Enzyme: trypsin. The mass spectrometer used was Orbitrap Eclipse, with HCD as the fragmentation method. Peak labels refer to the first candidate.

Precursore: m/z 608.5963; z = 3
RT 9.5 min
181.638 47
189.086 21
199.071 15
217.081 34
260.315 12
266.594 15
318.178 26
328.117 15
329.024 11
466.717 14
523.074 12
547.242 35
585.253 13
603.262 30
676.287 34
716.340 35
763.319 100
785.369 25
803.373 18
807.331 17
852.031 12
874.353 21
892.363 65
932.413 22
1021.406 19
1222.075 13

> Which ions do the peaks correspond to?
  318.178 y3 +GNK
  547.242 y5 +ND
  676.287 y6 +E
  763.319 y7 +S
  892.363 y8 +E
  1021.406 y9 +E
  217.081 b2 +TD
  603.262 b5 +KEE
  716.340 b6 +L
  803.373 b7 +S
  932.413 b8 +E
  466.717 b8^2
  874.353 y8-H2O
  199.071 b2-H2O
  585.253 b5-H2O
  785.369 b7-H2O
  189.086 a2

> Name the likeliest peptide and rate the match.
TDKEELSEESENDGNK
Confidence: 99%

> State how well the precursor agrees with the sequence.
The error is -1.9 ppm, given a calculated m/z of 608.5974.

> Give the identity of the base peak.
The annotation at m/z 763.319 is y7, which stands for the last 7 residues (SENDGNK), charge 1+.